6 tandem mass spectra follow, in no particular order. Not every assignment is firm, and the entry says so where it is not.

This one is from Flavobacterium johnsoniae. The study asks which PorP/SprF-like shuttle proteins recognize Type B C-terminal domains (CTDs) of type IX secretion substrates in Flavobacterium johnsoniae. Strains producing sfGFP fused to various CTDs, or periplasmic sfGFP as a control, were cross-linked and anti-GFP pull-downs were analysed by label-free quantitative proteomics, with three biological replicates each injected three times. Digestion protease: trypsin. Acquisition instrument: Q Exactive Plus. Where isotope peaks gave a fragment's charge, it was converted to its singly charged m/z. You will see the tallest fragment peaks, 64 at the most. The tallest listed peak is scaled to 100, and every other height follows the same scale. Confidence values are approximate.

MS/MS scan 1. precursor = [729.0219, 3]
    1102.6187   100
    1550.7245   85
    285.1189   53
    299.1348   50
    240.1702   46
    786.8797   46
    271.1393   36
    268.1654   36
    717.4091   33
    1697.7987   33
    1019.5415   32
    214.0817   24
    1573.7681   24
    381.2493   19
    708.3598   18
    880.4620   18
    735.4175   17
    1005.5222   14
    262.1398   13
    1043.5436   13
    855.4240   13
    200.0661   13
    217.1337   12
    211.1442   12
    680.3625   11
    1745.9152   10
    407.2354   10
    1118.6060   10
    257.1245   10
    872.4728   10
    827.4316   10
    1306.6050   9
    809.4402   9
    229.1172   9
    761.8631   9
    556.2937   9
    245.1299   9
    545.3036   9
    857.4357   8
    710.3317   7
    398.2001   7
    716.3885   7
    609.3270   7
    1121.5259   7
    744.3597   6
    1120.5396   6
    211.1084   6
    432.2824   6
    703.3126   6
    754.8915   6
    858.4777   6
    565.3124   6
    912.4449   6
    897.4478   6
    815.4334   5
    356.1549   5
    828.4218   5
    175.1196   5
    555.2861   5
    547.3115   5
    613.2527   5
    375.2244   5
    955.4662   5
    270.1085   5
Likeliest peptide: [Formyl]-GNVVTNPGDLM[Oxidation]YYGIDATIK (very weak)
Matched peaks:
    1102.6187   100 <unknown>
    1550.7245   85 <unknown>
    285.1189   53 <unknown>
    299.1348   50 <b3+>
    240.1702   46 <unknown>
    786.8797   46 <y14++>
    271.1393   36 <a3+>
    268.1654   36 <unknown>
    717.4091   33 <y7+>
    1697.7987   33 <unknown>
    1019.5415   32 <unknown>
    214.0817   24 <unknown>
    1573.7681   24 <unknown>
    381.2493   19 <unknown>
    708.3598   18 <unknown>
    880.4620   18 <y8+>
    735.4175   17 <unknown>
    1005.5222   14 <unknown>
    262.1398   13 <unknown>
    1043.5436   13 <y9+>
    855.4240   13 <unknown>
    200.0661   13 <b2+>
    217.1337   12 <unknown>
    211.1442   12 <unknown>
    680.3625   11 <unknown>
    1745.9152   10 <unknown>
    407.2354   10 <unknown>
    1118.6060   10 <unknown>
    257.1245   10 <unknown>
    872.4728   10 <unknown>
    827.4316   10 <unknown>
    1306.6050   9 <unknown>
    809.4402   9 <unknown>
    229.1172   9 <unknown>
    761.8631   9 <unknown>
    556.2937   9 <unknown>
    245.1299   9 <unknown>
    545.3036   9 <unknown>
    857.4357   8 <unknown>
    710.3317   7 <unknown>
    398.2001   7 <b4+>
    716.3885   7 <unknown>
    609.3270   7 <unknown>
    1121.5259   7 <unknown>
    744.3597   6 <unknown>
    1120.5396   6 <unknown>
    211.1084   6 <unknown>
    432.2824   6 <y4+>
    703.3126   6 <unknown>
    754.8915   6 <unknown>
    858.4777   6 <unknown>
    565.3124   6 <unknown>
    912.4449   6 <unknown>
    897.4478   6 <unknown>
    815.4334   5 <unknown>
    356.1549   5 <unknown>
    828.4218   5 <unknown>
    175.1196   5 <unknown>
    555.2861   5 <unknown>
    547.3115   5 <y5+>
    613.2527   5 <unknown>
    375.2244   5 <unknown>
    955.4662   5 <unknown>
    270.1085   5 <internal-PGD>

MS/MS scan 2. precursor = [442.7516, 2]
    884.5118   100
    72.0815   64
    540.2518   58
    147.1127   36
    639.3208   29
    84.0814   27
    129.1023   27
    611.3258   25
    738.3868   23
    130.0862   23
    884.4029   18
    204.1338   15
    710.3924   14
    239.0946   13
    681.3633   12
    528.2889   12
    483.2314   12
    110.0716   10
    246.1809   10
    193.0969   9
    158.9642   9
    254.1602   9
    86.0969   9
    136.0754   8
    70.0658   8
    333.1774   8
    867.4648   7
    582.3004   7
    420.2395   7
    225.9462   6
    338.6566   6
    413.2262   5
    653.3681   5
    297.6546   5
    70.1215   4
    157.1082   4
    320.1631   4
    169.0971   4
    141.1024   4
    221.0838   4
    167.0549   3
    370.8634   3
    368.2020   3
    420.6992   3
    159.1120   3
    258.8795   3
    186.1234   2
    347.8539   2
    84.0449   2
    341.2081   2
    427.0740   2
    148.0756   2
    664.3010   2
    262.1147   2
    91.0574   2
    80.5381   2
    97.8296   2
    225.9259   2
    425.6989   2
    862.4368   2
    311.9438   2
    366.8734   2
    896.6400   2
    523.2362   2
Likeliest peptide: RPND[Carbamidomethyl]VVK (moderate)
Matched peaks:
    884.5118   100 <unknown>
    72.0815   64 <immonium V>
    540.2518   58 <b4+>
    147.1127   36 <y1+>
    639.3208   29 <b5+>
    84.0814   27 <immonium K-NH3>
    129.1023   27 <y1-H2O+>
    611.3258   25 <a5+>
    738.3868   23 <b6+>
    130.0862   23 <y1-NH3+>
    884.4029   18 <unknown>
    204.1338   15 <unknown>
    710.3924   14 <a6+>
    239.0946   13 <unknown>
    681.3633   12 <unknown>
    528.2889   12 <unknown>
    483.2314   12 <unknown>
    110.0716   10 <unknown>
    246.1809   10 <y2+>
    193.0969   9 <unknown>
    158.9642   9 <unknown>
    254.1602   9 <b2+>
    86.0969   9 <unknown>
    136.0754   8 <unknown>
    70.0658   8 <immonium P>
    333.1774   8 <unknown>
    867.4648   7 <unknown>
    582.3004   7 <unknown>
    420.2395   7 <unknown>
    225.9462   6 <unknown>
    338.6566   6 <unknown>
    413.2262   5 <unknown>
    653.3681   5 <unknown>
    297.6546   5 <unknown>
    70.1215   4 <unknown>
    157.1082   4 <unknown>
    320.1631   4 <b5++>
    169.0971   4 <unknown>
    141.1024   4 <unknown>
    221.0838   4 <unknown>
    167.0549   3 <unknown>
    370.8634   3 <unknown>
    368.2020   3 <b3+>
    420.6992   3 <unknown>
    159.1120   3 <unknown>
    258.8795   3 <unknown>
    186.1234   2 <unknown>
    347.8539   2 <unknown>
    84.0449   2 <unknown>
    341.2081   2 <unknown>
    427.0740   2 <unknown>
    148.0756   2 <unknown>
    664.3010   2 <unknown>
    262.1147   2 <b4-NH3++>
    91.0574   2 <unknown>
    80.5381   2 <unknown>
    97.8296   2 <unknown>
    225.9259   2 <unknown>
    425.6989   2 <unknown>
    862.4368   2 <unknown>
    311.9438   2 <unknown>
    366.8734   2 <unknown>
    896.6400   2 <unknown>
    523.2362   2 <unknown>

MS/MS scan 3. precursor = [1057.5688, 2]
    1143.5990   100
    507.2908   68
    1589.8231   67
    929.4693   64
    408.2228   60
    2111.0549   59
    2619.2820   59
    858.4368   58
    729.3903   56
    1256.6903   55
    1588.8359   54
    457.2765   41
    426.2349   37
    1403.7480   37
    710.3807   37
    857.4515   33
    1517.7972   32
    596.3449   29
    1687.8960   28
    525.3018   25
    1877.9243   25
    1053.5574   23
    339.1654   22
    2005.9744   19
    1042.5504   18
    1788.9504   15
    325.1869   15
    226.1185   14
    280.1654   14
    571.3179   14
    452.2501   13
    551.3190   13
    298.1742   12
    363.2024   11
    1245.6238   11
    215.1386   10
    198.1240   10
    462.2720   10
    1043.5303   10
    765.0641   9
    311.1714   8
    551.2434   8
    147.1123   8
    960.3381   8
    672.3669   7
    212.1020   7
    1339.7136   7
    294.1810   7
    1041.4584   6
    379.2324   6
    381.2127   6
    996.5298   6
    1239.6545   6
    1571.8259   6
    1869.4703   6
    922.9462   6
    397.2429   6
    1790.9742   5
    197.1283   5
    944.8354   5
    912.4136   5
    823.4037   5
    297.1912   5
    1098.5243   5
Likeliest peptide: LAVTWWTNIRFEKSFSK via the M+1 peak (weak)
Matched peaks:
    1143.5990   100 <unknown>
    507.2908   68 <unknown>
    1589.8231   67 <unknown>
    929.4693   64 <unknown>
    408.2228   60 <unknown>
    2111.0549   59 <unknown>
    2619.2820   59 <unknown>
    858.4368   58 <b7+>
    729.3903   56 <unknown>
    1256.6903   55 <unknown>
    1588.8359   54 <unknown>
    457.2765   41 <unknown>
    426.2349   37 <unknown>
    1403.7480   37 <unknown>
    710.3807   37 <unknown>
    857.4515   33 <unknown>
    1517.7972   32 <b12+>
    596.3449   29 <y5+>
    1687.8960   28 <unknown>
    525.3018   25 <unknown>
    1877.9243   25 <unknown>
    1053.5574   23 <unknown>
    339.1654   22 <unknown>
    2005.9744   19 <unknown>
    1042.5504   18 <unknown>
    1788.9504   15 <unknown>
    325.1869   15 <unknown>
    226.1185   14 <unknown>
    280.1654   14 <unknown>
    571.3179   14 <b5+>
    452.2501   13 <unknown>
    551.3190   13 <unknown>
    298.1742   12 <unknown>
    363.2024   11 <y3-H2O+>
    1245.6238   11 <unknown>
    215.1386   10 <unknown>
    198.1240   10 <unknown>
    462.2720   10 <unknown>
    1043.5303   10 <unknown>
    765.0641   9 <unknown>
    311.1714   8 <unknown>
    551.2434   8 <unknown>
    147.1123   8 <y1+>
    960.3381   8 <unknown>
    672.3669   7 <unknown>
    212.1020   7 <unknown>
    1339.7136   7 <y11-NH3+>
    294.1810   7 <unknown>
    1041.4584   6 <unknown>
    379.2324   6 <unknown>
    381.2127   6 <y3+>
    996.5298   6 <unknown>
    1239.6545   6 <unknown>
    1571.8259   6 <unknown>
    1869.4703   6 <unknown>
    922.9462   6 <unknown>
    397.2429   6 <unknown>
    1790.9742   5 <unknown>
    197.1283   5 <unknown>
    944.8354   5 <unknown>
    912.4136   5 <unknown>
    823.4037   5 <unknown>
    297.1912   5 <unknown>
    1098.5243   5 <unknown>

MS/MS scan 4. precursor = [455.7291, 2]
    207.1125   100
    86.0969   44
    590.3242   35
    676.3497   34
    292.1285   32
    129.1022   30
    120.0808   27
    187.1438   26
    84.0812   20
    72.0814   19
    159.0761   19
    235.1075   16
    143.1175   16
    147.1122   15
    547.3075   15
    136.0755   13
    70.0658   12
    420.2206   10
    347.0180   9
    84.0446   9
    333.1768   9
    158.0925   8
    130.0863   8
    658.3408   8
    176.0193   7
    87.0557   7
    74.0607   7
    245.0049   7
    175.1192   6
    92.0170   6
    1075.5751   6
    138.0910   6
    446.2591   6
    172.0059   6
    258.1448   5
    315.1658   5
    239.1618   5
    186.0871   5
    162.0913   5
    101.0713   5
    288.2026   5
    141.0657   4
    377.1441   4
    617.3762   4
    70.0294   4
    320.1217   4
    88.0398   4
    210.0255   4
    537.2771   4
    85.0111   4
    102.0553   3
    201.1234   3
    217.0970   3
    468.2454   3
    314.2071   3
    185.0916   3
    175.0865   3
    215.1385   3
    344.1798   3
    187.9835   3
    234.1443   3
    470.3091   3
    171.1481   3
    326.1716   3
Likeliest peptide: SFETLE[Carbamidomethyl]K (strong)
Chemical formula: C40H63N9O15
Monoisotopic mass: 909.4444 Da
Matched peaks:
    207.1125   100 <a2+>
    86.0969   44 <immonium L/I>
    590.3242   35 <unknown>
    676.3497   34 <y5+>
    292.1285   32 <unknown>
    129.1022   30 <y1-H2O+>
    120.0808   27 <immonium F>
    187.1438   26 <internal-TL-CO>
    84.0812   20 <immonium K-NH3>
    72.0814   19 <unknown>
    159.0761   19 <unknown>
    235.1075   16 <b2+>
    143.1175   16 <unknown>
    147.1122   15 <y1+>
    547.3075   15 <y4+>
    136.0755   13 <unknown>
    70.0658   12 <unknown>
    420.2206   10 <unknown>
    347.0180   9 <unknown>
    84.0446   9 <immonium E-H2O>
    333.1768   9 <y2+>
    158.0925   8 <unknown>
    130.0863   8 <y1-NH3+>
    658.3408   8 <y5-H2O+>
    176.0193   7 <unknown>
    87.0557   7 <unknown>
    74.0607   7 <immonium T>
    245.0049   7 <unknown>
    175.1192   6 <unknown>
    92.0170   6 <unknown>
    1075.5751   6 <unknown>
    138.0910   6 <unknown>
    446.2591   6 <y3+>
    172.0059   6 <unknown>
    258.1448   5 <unknown>
    315.1658   5 <y2-H2O+>
    239.1618   5 <unknown>
    186.0871   5 <unknown>
    162.0913   5 <unknown>
    101.0713   5 <unknown>
    288.2026   5 <unknown>
    141.0657   4 <unknown>
    377.1441   4 <unknown>
    617.3762   4 <unknown>
    70.0294   4 <unknown>
    320.1217   4 <unknown>
    88.0398   4 <unknown>
    210.0255   4 <unknown>
    537.2771   4 <unknown>
    85.0111   4 <unknown>
    102.0553   3 <immonium E>
    201.1234   3 <unknown>
    217.0970   3 <b2-H2O+>
    468.2454   3 <unknown>
    314.2071   3 <unknown>
    185.0916   3 <unknown>
    175.0865   3 <unknown>
    215.1385   3 <internal-TL>
    344.1798   3 <internal-ETL>
    187.9835   3 <unknown>
    234.1443   3 <unknown>
    470.3091   3 <unknown>
    171.1481   3 <unknown>
    326.1716   3 <internal-ETL-H2O>

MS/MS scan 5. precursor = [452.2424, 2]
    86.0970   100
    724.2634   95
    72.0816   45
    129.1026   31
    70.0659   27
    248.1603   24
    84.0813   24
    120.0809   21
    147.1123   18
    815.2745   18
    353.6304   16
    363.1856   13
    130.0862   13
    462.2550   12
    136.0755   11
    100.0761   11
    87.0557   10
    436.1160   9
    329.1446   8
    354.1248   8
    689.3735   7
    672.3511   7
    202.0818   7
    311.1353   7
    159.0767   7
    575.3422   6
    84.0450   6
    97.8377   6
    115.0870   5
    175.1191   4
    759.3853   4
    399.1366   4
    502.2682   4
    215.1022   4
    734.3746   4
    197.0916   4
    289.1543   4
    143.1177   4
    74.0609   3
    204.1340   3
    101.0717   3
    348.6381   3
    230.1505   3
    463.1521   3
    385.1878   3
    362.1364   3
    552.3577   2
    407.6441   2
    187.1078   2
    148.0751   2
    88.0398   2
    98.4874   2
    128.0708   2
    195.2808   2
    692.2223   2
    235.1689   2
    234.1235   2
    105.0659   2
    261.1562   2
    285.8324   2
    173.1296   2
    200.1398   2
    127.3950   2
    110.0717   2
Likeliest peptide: [Formyl]-VSNLVDTK (strong)
Chemical formula: C38H66N10O15
Monoisotopic mass: 902.4709 Da
Matched peaks:
    86.0970   100 <immonium L/I>
    724.2634   95 <unknown>
    72.0816   45 <immonium V>
    129.1026   31 <y1-H2O+>
    70.0659   27 <unknown>
    248.1603   24 <y2+>
    84.0813   24 <immonium K-NH3>
    120.0809   21 <unknown>
    147.1123   18 <y1+>
    815.2745   18 <unknown>
    353.6304   16 <unknown>
    363.1856   13 <y3+>
    130.0862   13 <y1-NH3+>
    462.2550   12 <y4+>
    136.0755   11 <unknown>
    100.0761   11 <a1+>
    87.0557   10 <immonium N>
    436.1160   9 <unknown>
    329.1446   8 <b3+>
    354.1248   8 <unknown>
    689.3735   7 <unknown>
    672.3511   7 <y6-NH3+>
    202.0818   7 <internal-SN>
    311.1353   7 <b3-H2O+>
    159.0767   7 <unknown>
    575.3422   6 <y5+>
    84.0450   6 <unknown>
    97.8377   6 <unknown>
    115.0870   5 <unknown>
    175.1191   4 <unknown>
    759.3853   4 <y7-NH3+>
    399.1366   4 <unknown>
    502.2682   4 <unknown>
    215.1022   4 <b2+>
    734.3746   4 <unknown>
    197.0916   4 <b2-H2O+>
    289.1543   4 <unknown>
    143.1177   4 <unknown>
    74.0609   3 <immonium T>
    204.1340   3 <unknown>
    101.0717   3 <unknown>
    348.6381   3 <unknown>
    230.1505   3 <y2-H2O+>
    463.1521   3 <unknown>
    385.1878   3 <unknown>
    362.1364   3 <unknown>
    552.3577   2 <unknown>
    407.6441   2 <unknown>
    187.1078   2 <a2+>
    148.0751   2 <unknown>
    88.0398   2 <immonium D>
    98.4874   2 <unknown>
    128.0708   2 <b1+>
    195.2808   2 <unknown>
    692.2223   2 <unknown>
    235.1689   2 <unknown>
    234.1235   2 <unknown>
    105.0659   2 <unknown>
    261.1562   2 <unknown>
    285.8324   2 <unknown>
    173.1296   2 <unknown>
    200.1398   2 <unknown>
    127.3950   2 <unknown>
    110.0717   2 <unknown>

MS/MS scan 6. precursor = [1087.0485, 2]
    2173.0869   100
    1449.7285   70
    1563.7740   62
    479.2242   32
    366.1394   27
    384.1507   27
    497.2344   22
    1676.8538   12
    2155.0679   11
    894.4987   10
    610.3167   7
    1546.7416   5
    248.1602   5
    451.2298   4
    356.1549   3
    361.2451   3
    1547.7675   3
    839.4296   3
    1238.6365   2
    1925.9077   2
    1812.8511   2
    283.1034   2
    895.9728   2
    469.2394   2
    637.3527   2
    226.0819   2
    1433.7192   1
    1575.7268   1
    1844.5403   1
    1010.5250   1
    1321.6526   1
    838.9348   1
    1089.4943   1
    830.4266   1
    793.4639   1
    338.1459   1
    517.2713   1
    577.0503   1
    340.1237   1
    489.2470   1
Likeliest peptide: AN[Ammonia-loss]GGTLINPNTQDTRFELTK (moderate)
Matched peaks:
    2173.0869   100 <parent+>
    1449.7285   70 <y12+>
    1563.7740   62 <y13+>
    479.2242   32 <b6-H2O+>
    366.1394   27 <b5-H2O+>
    384.1507   27 <b5+>
    497.2344   22 <b6+>
    1676.8538   12 <y14+>
    2155.0679   11 <unknown>
    894.4987   10 <y7+>
    610.3167   7 <b7+>
    1546.7416   5 <y13-NH3+>
    248.1602   5 <y2+>
    451.2298   4 <unknown>
    356.1549   3 <a5+>
    361.2451   3 <y3+>
    1547.7675   3 <unknown>
    839.4296   3 <y14++ M+1>
    1238.6365   2 <y10+>
    1925.9077   2 <unknown>
    1812.8511   2 <b17+>
    283.1034   2 <b4+>
    895.9728   2 <unknown>
    469.2394   2 <a6+>
    637.3527   2 <y5+>
    226.0819   2 <b3+>
    1433.7192   1 <unknown>
    1575.7268   1 <unknown>
    1844.5403   1 <unknown>
    1010.5250   1 <unknown>
    1321.6526   1 <unknown>
    838.9348   1 <y14++>
    1089.4943   1 <unknown>
    830.4266   1 <y14-NH3++>
    793.4639   1 <y6+>
    338.1459   1 <unknown>
    517.2713   1 <unknown>
    577.0503   1 <unknown>
    340.1237   1 <unknown>
    489.2470   1 <unknown>